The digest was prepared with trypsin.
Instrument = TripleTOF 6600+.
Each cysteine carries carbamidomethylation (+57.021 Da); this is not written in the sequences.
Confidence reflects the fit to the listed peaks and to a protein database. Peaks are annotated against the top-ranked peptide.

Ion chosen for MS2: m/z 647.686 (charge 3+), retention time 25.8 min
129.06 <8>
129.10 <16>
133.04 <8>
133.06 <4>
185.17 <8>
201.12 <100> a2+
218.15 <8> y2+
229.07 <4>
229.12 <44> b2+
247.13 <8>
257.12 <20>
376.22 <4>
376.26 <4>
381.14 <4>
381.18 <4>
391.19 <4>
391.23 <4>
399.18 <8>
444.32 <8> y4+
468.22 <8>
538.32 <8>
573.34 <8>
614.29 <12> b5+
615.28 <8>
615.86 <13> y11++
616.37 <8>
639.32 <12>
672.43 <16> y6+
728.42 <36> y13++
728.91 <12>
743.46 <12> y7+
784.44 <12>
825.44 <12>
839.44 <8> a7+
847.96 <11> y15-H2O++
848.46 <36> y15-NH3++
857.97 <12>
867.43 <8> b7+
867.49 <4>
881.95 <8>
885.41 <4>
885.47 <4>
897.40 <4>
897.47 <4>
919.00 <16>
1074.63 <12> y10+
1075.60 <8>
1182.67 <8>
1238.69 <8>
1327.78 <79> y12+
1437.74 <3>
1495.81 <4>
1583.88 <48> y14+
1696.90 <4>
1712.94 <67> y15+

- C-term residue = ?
  That is lysine (K).

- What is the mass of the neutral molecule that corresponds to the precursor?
  The expression (m/z − 1.00728) × 3 evaluates to 1940.036 Da.

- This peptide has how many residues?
  17 residues in total.

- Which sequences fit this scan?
  DLEQQPRPYAAIDLIAK
Certainty: high

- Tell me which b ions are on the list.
  b2, b5 and b7.

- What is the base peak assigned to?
  Peak m/z 201.12 -> a2+: the first 2 residues (DL), charge 1+, minus CO.

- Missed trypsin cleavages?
  Count: 0.

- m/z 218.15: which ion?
  The signal at m/z 218.15 corresponds to y2+, namely the last 2 residues (AK), charge 1+.